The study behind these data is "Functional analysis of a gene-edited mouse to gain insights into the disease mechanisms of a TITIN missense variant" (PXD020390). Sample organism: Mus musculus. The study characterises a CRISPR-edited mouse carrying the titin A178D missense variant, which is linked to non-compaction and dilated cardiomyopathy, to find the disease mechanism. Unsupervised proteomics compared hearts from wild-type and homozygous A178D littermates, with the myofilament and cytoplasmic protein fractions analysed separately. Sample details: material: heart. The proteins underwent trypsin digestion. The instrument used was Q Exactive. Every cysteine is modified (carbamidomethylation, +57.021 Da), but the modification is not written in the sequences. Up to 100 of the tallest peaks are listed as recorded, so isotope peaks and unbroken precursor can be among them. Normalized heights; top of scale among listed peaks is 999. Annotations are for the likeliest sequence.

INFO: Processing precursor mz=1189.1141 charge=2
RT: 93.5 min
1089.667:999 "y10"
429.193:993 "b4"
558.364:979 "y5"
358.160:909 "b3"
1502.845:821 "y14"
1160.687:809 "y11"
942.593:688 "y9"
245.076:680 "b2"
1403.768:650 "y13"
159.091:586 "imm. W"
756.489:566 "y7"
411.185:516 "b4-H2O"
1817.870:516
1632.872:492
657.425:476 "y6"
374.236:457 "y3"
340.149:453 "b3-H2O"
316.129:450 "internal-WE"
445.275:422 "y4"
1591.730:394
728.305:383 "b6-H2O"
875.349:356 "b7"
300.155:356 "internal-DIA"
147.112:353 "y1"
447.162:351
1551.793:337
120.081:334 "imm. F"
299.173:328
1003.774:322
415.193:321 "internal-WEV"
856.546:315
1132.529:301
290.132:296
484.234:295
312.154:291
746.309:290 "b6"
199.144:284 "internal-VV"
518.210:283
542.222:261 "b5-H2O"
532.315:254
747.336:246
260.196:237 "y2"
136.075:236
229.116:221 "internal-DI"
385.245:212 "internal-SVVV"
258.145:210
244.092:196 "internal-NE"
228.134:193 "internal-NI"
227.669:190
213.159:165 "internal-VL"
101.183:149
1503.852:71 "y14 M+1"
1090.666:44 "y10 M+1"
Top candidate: EDIAMWEVNEAFSVVVLANIK
Certainty: near certain
Chemical formula: C108H169N25O33S
Monoisotopic mass: 2376.2035 Da
Bonds covered: 16 of 20
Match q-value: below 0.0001
Protein: Acetyl-CoA acetyltransferase, mitochondrial (Acat1, Q8QZT1)
Location: 342-362
Observed mass: 2376.214 Da
Order taken from the database: E1-D2, M5-W6, N9-E10, S13-V14